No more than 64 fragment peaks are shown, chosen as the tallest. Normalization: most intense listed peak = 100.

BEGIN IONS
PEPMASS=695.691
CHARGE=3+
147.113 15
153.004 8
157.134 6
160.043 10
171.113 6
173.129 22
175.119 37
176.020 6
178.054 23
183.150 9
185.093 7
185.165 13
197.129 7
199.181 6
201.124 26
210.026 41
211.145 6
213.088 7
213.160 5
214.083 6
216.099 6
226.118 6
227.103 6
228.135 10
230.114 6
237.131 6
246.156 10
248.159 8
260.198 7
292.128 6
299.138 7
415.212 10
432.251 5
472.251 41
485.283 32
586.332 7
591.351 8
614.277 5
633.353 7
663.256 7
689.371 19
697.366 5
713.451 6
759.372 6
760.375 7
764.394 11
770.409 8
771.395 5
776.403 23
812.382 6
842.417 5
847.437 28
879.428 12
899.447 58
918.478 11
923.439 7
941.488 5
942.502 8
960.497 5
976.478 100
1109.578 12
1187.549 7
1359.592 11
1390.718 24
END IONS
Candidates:
1. KLLNGDEEPLPDMNTGITK (confidence 0.90)
Modified residues: none
Backbone bonds with an ion: 8 of 18
Protein match: Tricalbin-2 (TCB2, P48231)
Location: 506-524
Taxon: Saccharomyces cerevisiae
Order taken from the database: K1-E7, P9-L10, N14-I17
Matched peaks:
y1 147.113
y4-NH3++ 201.124
y2 248.159
y6 633.353
y7 764.394
b7 770.409
y8 879.428
b8 899.447
y9 976.478
b10 1109.578

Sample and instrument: The study's record names Chlamydomonas reinhardtii and Saccharomyces cerevisiae. Conditions of this sample: material: cell lysate; medium: full medium with 2% glucose; extract: GFP-Trap co-immunoprecipitation, on-bead tryptic digest. Peptides were produced with trypsin as the protease. Run on Q Exactive HF. Fragment peaks have been charge-reduced to 1+ wherever their charge could be determined.